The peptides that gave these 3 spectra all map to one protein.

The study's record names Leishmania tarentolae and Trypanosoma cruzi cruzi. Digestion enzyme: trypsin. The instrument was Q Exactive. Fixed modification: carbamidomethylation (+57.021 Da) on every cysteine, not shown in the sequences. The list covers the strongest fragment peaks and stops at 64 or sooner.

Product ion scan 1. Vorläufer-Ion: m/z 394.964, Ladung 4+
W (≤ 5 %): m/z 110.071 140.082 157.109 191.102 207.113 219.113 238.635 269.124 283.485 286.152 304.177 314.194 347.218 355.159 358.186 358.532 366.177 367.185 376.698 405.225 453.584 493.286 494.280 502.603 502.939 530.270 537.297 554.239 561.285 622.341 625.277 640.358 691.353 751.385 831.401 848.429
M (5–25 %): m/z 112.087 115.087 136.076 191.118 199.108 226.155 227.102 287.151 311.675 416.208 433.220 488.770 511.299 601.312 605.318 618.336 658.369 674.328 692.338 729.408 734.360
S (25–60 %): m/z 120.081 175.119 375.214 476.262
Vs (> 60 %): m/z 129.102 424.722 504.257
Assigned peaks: 175.12 y(1); 494.28 y(3); 622.34 y(4); 311.68 y(4)++; 751.39 y(5); 848.43 y(6); 424.72 y(6)++; 283.49 y(6)+++; 488.77 y(7)++; 537.30 y(8)++; 358.53 y(8)+++; 453.58 y(10)+++; 502.60 y(11)+++; 219.11 b(2); 375.21 b(3); 504.26 b(4); 601.31 b(5); 729.41 b(6); 416.21 b(10)+++; 157.11 y(1)-H2O; 314.19 y(2)-NH3; 605.32 y(4)-NH3; 734.36 y(5)-NH3; 367.19 y(5)-H2O++; 831.40 y(6)-NH3; 358.19 b(3)-NH3; 405.23 b(7)-NH3++; 191.12 a(2); 347.22 a(3); 476.26 a(4); 199.11 internal-EP-CO; 226.16 internal-PK; 227.10 internal-EP; 286.15 internal-RE; 304.18 internal-FR; 355.16 internal-PEQ; 433.22 internal-FRE; 511.30 internal-REPK; 530.27 internal-FREP; 674.33 internal-PEQYR; 112.09 immonium R-NH3; 120.08 immonium F; 136.08 immonium Y; 502.94 y(11)+++ isotope
Likeliest peptide: AFREPKPEQYRR
ID confidence: 99%

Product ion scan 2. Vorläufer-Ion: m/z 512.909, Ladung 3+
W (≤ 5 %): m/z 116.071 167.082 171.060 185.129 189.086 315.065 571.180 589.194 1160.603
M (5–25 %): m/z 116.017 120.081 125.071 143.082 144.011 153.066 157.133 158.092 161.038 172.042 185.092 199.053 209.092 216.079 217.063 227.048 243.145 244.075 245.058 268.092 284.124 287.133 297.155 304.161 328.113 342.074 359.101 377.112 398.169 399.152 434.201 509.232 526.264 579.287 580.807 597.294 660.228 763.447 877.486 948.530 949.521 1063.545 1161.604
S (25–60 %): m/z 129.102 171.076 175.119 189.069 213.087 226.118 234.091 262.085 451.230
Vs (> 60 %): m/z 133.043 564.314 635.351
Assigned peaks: 175.12 y(1); 304.16 y(2); 451.23 y(3); 226.12 y(3)++; 564.31 y(4); 635.35 y(5); 763.45 y(6); 877.49 y(7); 948.53 y(8); 1063.55 y(9); 1160.60 y(10); 580.81 y(10)++; 262.09 b(2); 377.11 b(3); 589.19 b(5); 660.23 b(6); 158.09 y(1)-NH3; 287.13 y(2)-NH3; 434.20 y(3)-NH3; 244.08 b(2)-H2O; 359.10 b(3)-H2O; 571.18 b(5)-H2O; 133.04 a(1); 234.09 a(2); 157.13 internal-AL-CO; 185.09 internal-DP-CO; 185.13 internal-AL; 213.09 internal-DP; 243.15 internal-NK; 284.12 internal-PDA; 328.11 internal-DPD; 398.17 internal-PDAN; 399.15 internal-DPDA; 526.26 internal-PDANK; 597.29 internal-PDANKA; 120.08 immonium F; 1161.60 y(10) isotope
Likeliest peptide: CTDPDANKALFER
ID confidence: 99%

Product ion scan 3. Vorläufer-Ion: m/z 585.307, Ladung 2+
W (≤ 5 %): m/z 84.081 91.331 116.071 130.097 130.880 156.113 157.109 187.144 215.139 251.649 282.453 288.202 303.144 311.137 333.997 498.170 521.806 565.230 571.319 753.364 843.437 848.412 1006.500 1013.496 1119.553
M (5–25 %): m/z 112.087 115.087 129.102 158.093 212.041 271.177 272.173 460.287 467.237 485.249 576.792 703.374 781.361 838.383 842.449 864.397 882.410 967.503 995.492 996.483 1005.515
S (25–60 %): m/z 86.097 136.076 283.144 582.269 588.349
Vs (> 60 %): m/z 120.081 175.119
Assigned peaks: 175.12 y(1); 288.20 y(2); 460.29 y(4); 588.35 y(5); 703.37 y(6); 311.14 b(2); 467.24 b(3); 582.27 b(4); 781.36 b(6); 882.41 b(7); 995.49 b(8); 157.11 y(1)-H2O; 158.09 y(1)-NH3; 271.18 y(2)-NH3; 571.32 y(5)-NH3; 842.45 y(7)-NH3; 1005.52 y(8)-NH3; 565.23 b(4)-NH3; 864.40 b(7)-H2O; 283.14 a(2); 753.36 a(6); 967.50 a(8); 576.79 p-NH3++; 187.14 internal-TL-CO; 215.14 internal-TL; 86.10 immonium L/I; 112.09 immonium R-NH3; 120.08 immonium F; 136.08 immonium Y
Likeliest peptide: FYRDQATLR
ID confidence: 99%

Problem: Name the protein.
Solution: Uncharacterized protein (LtaPh_2900400, A0A640KKK9, Leishmania tarentolae).

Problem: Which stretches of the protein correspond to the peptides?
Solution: CTDPDANKALFER (104-116), AFREPKPEQYRR (121-132), FYRDQATLR (240-248).

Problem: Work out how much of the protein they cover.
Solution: The covered part amounts to 34 of 283 residues (12%).